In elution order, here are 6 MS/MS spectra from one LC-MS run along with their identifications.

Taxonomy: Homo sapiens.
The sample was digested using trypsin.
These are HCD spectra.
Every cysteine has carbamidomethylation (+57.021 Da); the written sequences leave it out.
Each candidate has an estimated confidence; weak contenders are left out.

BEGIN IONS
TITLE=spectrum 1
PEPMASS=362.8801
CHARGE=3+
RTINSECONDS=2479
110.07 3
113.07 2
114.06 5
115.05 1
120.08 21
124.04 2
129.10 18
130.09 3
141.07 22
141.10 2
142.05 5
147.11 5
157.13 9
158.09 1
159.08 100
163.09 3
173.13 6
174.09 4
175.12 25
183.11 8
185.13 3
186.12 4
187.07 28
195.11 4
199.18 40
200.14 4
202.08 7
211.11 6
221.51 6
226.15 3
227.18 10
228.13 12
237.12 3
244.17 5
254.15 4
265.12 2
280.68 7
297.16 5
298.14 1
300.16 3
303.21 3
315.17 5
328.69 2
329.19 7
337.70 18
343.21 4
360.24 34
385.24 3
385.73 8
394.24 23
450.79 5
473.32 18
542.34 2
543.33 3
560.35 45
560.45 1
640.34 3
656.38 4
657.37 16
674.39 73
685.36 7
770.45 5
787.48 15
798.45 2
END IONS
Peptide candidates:
#1 DALLNSLGKR | confident, 99%
Observed mass: 1085.618 Da
What each peak is: {"y1": 175.12, "y2": 303.21, "y3": 360.24, "y4": 473.32, "y5": 560.35, "y5^2": 280.68, "y6": 674.39, "y6^2": 337.70, "y7": 787.48, "y7^2": 394.24, "y8^2": 450.79, "b2": 187.07, "b3": 300.16, "y1-NH3": 158.09, "y3-NH3": 343.21, "y5-H2O": 542.34, "y5-NH3": 543.33, "y6-H2O": 656.38, "y6-NH3": 657.37, "y6-H2O^2": 328.69, "y6-NH3^2": 329.19, "y7-NH3": 770.45, "y7-H2O^2": 385.24, "y7-NH3^2": 385.73, "a2": 159.08, "internal AL-CO": 157.13, "internal NS-CO": 174.09, "internal AL": 185.13, "internal GK": 186.12, "internal LL-CO": 199.18, "internal LN-CO": 200.14, "internal NS": 202.08, "internal LL": 227.18, "internal LN": 228.13, "internal LNS-H2O": 297.16, "internal LNS": 315.17}

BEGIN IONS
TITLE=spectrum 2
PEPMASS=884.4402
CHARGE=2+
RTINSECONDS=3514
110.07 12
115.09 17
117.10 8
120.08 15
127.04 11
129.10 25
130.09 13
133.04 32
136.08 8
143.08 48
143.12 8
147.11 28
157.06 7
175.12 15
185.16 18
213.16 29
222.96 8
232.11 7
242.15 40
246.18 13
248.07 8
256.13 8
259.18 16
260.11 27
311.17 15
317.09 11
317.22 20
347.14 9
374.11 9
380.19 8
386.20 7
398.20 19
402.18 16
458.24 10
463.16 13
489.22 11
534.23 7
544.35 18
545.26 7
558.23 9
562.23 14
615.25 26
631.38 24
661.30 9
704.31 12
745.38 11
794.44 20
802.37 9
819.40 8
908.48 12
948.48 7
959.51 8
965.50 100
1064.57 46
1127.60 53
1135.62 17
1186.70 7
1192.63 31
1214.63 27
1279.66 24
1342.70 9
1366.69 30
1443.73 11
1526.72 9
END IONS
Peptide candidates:
#1 [+43.0058]-VVCSSGAVGNYSGGLAVK | confident, 99%
Observed mass: 1766.866 Da
What each peak is: {"y1": 147.11, "y2": 246.18, "y3": 317.22, "y6": 544.35, "y7": 631.38, "y8": 794.44, "y9": 908.48, "y10": 965.50, "y11": 1064.57, "y12": 1135.62, "y13": 1192.63, "y14": 1279.66, "y15": 1366.69, "y16": 1526.72, "b1": 143.08, "b2": 242.15, "b3": 402.18, "b4": 489.22, "b7": 704.31, "y1-H2O": 129.10, "y1-NH3": 130.09, "y10-NH3": 948.48, "b5-H2O": 558.23, "b6-H2O": 615.25, "a1": 115.09, "internal VC-CO": 232.11, "internal CS": 248.07, "internal VC": 260.11, "internal VCS": 347.14, "imm. C(cam)": 133.04, "imm. Y": 136.08}

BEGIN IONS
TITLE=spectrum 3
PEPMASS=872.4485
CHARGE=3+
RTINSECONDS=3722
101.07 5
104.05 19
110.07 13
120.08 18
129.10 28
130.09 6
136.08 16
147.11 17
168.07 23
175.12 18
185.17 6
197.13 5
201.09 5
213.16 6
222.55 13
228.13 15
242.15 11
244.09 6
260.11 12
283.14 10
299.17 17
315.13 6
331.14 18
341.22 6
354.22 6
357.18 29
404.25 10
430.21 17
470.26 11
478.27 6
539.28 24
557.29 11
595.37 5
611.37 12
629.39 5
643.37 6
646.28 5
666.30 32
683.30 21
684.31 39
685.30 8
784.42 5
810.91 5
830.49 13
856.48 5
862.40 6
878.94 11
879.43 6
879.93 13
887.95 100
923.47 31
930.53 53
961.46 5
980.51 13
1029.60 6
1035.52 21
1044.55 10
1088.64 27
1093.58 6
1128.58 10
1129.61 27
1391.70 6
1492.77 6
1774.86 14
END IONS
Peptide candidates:
#1 VGMAAVQLAPGQTFDGEKLYQHVR | probable, 90%
Observed mass: 2614.324 Da
What each peak is: {"y1": 175.12, "y9": 1129.61, "y11": 1391.70, "y12": 1492.77, "y13^2": 810.91, "y15": 1774.86, "y15^2": 887.95, "y16^2": 923.47, "y19^2": 1093.58, "b5": 430.21, "y15-H2O^2": 878.94, "y15-NH3^2": 879.43, "y18-NH3^2": 1035.52, "a2": 129.10, "internal AAV": 242.15, "internal GMA": 260.11, "internal PGQ": 283.14, "internal AVQ": 299.17, "internal GMAA": 331.14, "internal VQL": 341.22, "imm. Q": 101.07, "imm. M": 104.05, "imm. H": 110.07, "imm. F": 120.08, "imm. Y": 136.08, "y15-NH3^2 M+1": 879.93}

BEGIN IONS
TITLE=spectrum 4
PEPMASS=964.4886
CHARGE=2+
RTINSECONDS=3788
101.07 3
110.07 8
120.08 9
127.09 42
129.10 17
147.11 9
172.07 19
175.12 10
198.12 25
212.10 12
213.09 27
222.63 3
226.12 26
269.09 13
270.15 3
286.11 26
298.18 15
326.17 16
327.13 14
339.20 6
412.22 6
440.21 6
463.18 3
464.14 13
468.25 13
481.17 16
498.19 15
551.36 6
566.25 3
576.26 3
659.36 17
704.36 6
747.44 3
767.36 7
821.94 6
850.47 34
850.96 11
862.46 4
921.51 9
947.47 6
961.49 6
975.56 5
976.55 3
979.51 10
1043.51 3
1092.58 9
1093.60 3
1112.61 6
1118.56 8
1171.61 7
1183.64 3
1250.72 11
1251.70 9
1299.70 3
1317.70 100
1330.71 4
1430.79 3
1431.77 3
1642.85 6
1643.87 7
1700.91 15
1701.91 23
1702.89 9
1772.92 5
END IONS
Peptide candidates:
#1 [+43.0058]-QNPDIPQLEPSDYLKK | confident, 99%
Observed mass: 1926.963 Da
What each peak is: {"y1": 147.11, "y4": 551.36, "y7": 850.47, "y8": 979.51, "y9": 1092.58, "y11": 1317.70, "y11^2": 659.36, "y12": 1430.79, "y14": 1642.85, "y14^2": 821.94, "b1": 172.07, "b2": 286.11, "b4": 498.19, "y1-H2O": 129.10, "y8-H2O": 961.49, "y11-H2O": 1299.70, "b2-NH3": 269.09, "b4-NH3": 481.17, "internal PDI": 326.17, "internal NPD": 327.13, "internal IPQ": 339.20, "internal NPDI": 440.21, "internal PSDY": 463.18, "internal PQLE": 468.25, "internal PSDYL": 576.26, "imm. Q": 101.07}

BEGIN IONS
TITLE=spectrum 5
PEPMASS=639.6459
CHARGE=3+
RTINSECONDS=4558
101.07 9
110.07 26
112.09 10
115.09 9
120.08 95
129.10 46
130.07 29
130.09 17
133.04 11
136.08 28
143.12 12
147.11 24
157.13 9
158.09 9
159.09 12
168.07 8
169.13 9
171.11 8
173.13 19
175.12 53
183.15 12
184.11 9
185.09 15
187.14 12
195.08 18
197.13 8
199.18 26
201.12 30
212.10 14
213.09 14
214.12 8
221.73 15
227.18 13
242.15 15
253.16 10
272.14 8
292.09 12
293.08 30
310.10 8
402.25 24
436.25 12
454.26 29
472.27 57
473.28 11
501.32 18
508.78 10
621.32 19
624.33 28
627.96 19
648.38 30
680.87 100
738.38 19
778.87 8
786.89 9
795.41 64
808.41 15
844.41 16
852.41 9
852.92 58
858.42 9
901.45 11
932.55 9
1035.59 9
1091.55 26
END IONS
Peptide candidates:
#1 NPDNDIRPWCFVLNR picked at isotope +1 | probable, 90%
Observed mass: 1915.916 Da (M+1 peak)
What each peak is: {"y1": 175.12, "y3": 402.25, "y4": 501.32, "y5": 648.38, "y6": 808.41, "y8": 1091.55, "y9^2": 624.33, "y10^2": 680.87, "y11^2": 738.38, "y12^2": 795.41, "y13^2": 852.92, "y14^2": 901.45, "b2": 212.10, "y1-NH3": 158.09, "y2-NH3": 272.14, "y12-NH3^2": 786.89, "y13-NH3^2": 844.41, "b2-NH3": 195.08, "b3-NH3": 310.10, "a2": 184.11, "internal PD-CO": 185.09, "internal PD": 213.09, "imm. R-NH3": 112.09, "imm. F": 120.08, "imm. C(cam)": 133.04, "imm. W": 159.09}

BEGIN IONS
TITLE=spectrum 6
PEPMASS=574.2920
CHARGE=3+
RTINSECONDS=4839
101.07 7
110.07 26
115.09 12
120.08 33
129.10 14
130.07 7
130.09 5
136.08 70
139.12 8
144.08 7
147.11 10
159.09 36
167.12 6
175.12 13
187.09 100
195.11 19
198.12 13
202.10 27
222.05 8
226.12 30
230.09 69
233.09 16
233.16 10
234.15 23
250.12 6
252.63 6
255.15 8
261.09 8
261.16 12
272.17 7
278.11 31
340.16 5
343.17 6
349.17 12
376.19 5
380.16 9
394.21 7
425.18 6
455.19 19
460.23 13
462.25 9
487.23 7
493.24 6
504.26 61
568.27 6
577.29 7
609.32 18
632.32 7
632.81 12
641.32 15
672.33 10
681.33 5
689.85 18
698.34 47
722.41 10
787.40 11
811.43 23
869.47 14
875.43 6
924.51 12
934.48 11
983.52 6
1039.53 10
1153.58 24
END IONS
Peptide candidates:
#1 [+43.0058]-WLPQNDLLGHPMTR | confident, 99%
Observed mass: 1719.854 Da
What each peak is: {"y1": 175.12, "y4": 504.26, "y4^2": 252.63, "y5": 641.32, "y6": 698.34, "y7": 811.43, "y8": 924.51, "y9": 1039.53, "y10": 1153.58, "y10^2": 577.29, "y12^2": 689.85, "y12^3": 460.23, "b1": 230.09, "y4-NH3": 487.23, "y11-H2O^2": 632.32, "y11-NH3^2": 632.81, "y12-NH3^2": 681.33, "a1": 202.10, "internal PQN": 340.16, "internal PQND": 455.19, "internal PQNDL": 568.27, "imm. Q": 101.07, "imm. H": 110.07, "imm. W": 159.09}
Probable second peptide in the scan: YNFLFLDSK (2+, m/z 573.80): y1 147.11, y2 234.15, b2 278.11, y3 349.17, b3 425.18, y4 462.25, y5 609.32, y6 722.41, y7 869.47, y8 983.52